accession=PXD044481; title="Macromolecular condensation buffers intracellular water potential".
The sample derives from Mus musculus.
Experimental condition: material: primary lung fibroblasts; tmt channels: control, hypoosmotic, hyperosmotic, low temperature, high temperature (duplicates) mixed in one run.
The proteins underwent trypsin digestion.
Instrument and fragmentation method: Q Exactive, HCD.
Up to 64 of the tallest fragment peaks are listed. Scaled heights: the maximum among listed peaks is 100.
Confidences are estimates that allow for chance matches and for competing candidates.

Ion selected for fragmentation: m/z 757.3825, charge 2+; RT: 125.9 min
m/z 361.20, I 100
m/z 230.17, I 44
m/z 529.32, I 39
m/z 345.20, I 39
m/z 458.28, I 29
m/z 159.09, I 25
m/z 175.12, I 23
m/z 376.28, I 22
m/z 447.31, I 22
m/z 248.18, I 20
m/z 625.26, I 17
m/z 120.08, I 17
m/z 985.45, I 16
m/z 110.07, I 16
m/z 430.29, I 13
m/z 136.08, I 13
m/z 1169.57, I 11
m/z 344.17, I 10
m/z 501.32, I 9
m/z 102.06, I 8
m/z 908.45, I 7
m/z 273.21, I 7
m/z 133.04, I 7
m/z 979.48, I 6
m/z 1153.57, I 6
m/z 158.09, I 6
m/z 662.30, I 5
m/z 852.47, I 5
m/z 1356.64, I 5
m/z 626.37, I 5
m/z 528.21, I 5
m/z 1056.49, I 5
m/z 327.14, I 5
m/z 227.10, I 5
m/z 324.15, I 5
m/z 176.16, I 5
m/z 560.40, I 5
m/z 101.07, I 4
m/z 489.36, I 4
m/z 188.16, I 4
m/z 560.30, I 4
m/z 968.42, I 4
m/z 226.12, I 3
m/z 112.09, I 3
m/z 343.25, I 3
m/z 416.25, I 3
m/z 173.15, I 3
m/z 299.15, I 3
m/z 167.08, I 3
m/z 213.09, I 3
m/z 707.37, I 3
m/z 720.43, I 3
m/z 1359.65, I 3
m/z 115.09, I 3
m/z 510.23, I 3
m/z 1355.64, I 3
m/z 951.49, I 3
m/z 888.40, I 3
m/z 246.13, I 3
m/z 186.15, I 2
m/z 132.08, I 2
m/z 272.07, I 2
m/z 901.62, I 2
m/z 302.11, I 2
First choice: [TMT6plex]-DLAPPEWDWR
Probability correct: 0.99
Modifications: a TMT 6/10/11-plex tag on the N-terminus
Theoretical neutral mass: 1512.7564 Da
Precursor error: -3.9 ppm
Matched intensity: 67%
Cleavages seen: 7 of 9
Taxon: Mus musculus
Fragment matches:
imm(E): 102.06
imm(R-NH3): 112.09
y(1)-NH3: 158.09
imm(W): 159.09
y(1): 175.12
internal PE: 227.10
tag ion: 230.17
internal WD: 302.11
internal PPE: 324.15
y(2)-NH3: 344.17
b(1): 345.20
y(2): 361.20
a(2): 430.29
b(2): 458.28
a(3): 501.32
internal PPEW: 510.23
internal PEWD: 528.21
b(3): 529.32
internal PPEWD: 625.26
b(4): 626.37
y(4): 662.30
b(6): 852.47
y(6): 888.40
y(7)-NH3: 968.42
y(7): 985.45
y(8): 1056.49
b(8): 1153.57
y(9): 1169.57